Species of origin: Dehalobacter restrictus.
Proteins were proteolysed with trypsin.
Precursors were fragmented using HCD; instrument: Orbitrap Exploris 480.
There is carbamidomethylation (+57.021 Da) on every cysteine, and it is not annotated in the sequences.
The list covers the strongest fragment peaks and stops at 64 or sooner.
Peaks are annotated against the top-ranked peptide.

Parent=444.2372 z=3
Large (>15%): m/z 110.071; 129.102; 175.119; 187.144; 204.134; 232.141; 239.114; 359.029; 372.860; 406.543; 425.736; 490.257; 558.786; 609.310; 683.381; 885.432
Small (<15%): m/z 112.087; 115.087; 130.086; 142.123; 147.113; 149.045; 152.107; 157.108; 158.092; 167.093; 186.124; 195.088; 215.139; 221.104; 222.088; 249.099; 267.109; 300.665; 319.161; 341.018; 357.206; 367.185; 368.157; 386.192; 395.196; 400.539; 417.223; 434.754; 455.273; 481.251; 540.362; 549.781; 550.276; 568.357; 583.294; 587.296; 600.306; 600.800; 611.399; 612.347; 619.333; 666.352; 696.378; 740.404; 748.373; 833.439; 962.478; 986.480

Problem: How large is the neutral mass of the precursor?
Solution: The m/z less the proton mass (1.00728), all multiplied by 3, is 1329.690 Da.

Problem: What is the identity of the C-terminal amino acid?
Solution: Residue: arginine (R).

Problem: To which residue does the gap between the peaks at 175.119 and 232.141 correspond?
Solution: The peaks are 57.022 apart, matching glycine (G) with residue mass 57.021.

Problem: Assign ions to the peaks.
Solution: 110.071 immonium H, 112.087 immonium R-NH3, 157.108 y1-H2O, 158.092 y1-NH3, 175.119 y1, 187.144 a2, 215.139 b2, 221.104 int TH-H2O, 232.141 y2, 239.114 int TH, 249.099 int HE-H2O, 267.109 int HE, 300.665 y5(2+), 357.206 y6(2+), 368.157 int THE, 372.860 y9(3+), 406.543 y10(3+), 417.223 y7-NH3(2+), 425.736 y7(2+), 481.251 y8-H2O(2+), 490.257 y8(2+), 549.781 y9-H2O(2+), 558.786 y9(2+), 583.294 y5-NH3, 600.306 y10-H2O(2+), 600.800 y10-NH3(2+), 609.310 y10(2+), 696.378 y6-NH3, 833.439 y7-NH3, 962.478 y8-NH3

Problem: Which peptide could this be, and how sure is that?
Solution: ITHEHIRPDGR [very strong, 99%]